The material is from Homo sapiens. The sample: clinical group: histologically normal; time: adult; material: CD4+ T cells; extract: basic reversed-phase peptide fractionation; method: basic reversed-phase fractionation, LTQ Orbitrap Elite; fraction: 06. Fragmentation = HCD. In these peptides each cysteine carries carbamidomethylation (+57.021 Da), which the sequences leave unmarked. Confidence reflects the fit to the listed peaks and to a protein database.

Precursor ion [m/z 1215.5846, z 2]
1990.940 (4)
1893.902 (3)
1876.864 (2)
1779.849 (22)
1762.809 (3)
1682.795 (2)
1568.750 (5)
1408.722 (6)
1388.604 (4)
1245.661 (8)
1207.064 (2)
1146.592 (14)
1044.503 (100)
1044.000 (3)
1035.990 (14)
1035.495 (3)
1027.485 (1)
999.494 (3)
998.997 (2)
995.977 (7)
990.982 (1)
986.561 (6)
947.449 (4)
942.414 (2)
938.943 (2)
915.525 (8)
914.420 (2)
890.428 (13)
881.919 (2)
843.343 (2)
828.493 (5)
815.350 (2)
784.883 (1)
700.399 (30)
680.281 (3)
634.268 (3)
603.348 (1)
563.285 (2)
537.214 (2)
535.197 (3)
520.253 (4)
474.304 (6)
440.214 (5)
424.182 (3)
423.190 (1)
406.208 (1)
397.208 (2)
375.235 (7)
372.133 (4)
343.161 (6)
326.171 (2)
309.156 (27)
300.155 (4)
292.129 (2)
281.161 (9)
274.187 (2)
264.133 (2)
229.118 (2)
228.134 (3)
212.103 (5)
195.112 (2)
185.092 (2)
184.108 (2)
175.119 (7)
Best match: (carb)-ALDPPNPNCYVCASKPEVTVR
Estimated confidence: 99%
Could also be: none
Modifications: carbamylation on the N-terminus
Precursor mass error: +3.2 ppm
Intensity explained: 89%
Taxon: Homo sapiens
Measured neutral mass: 2429.155 Da
Stretches of unproven order: A1-L2
Peak assignments:
m/z 175.119: y1
m/z 274.187: y2
m/z 375.235: y3
m/z 474.304: y4
m/z 603.348: y5
m/z 700.399: y6
m/z 828.493: y7
m/z 915.525: y8
m/z 986.561: y9
m/z 1146.592: y10
m/z 1245.661: y11
m/z 1408.722: y12
m/z 1568.750: y13
m/z 784.883: y13²⁺
m/z 1682.795: y14
m/z 1779.849: y15
m/z 890.428: y15²⁺
m/z 1893.902: y16
m/z 947.449: y16²⁺
m/z 1990.940: y17
m/z 995.977: y17²⁺
m/z 1044.503: y18²⁺
m/z 228.134: b2
m/z 343.161: b3
m/z 440.214: b4
m/z 1762.809: y15-NH3
m/z 881.919: y15-NH3²⁺
m/z 1876.864: y16-NH3
m/z 938.943: y16-NH3²⁺
m/z 1035.495: y18-H2O²⁺
m/z 1035.990: y18-NH3²⁺
m/z 1207.064: precursor-NH3²⁺
m/z 184.108: PN-CO internal
m/z 195.112: PP internal
m/z 212.103: PN internal
m/z 229.118: LD internal
m/z 309.156: PPN internal
m/z 326.171: LDP internal
m/z 372.133: PNC internal
m/z 406.208: PPNP internal
m/z 424.182: DPPN internal
m/z 520.253: PPNPN internal
m/z 535.197: PNCY internal
m/z 537.214: NCYV internal
m/z 634.268: PNCYV internal
m/z 680.281: PPNPNC internal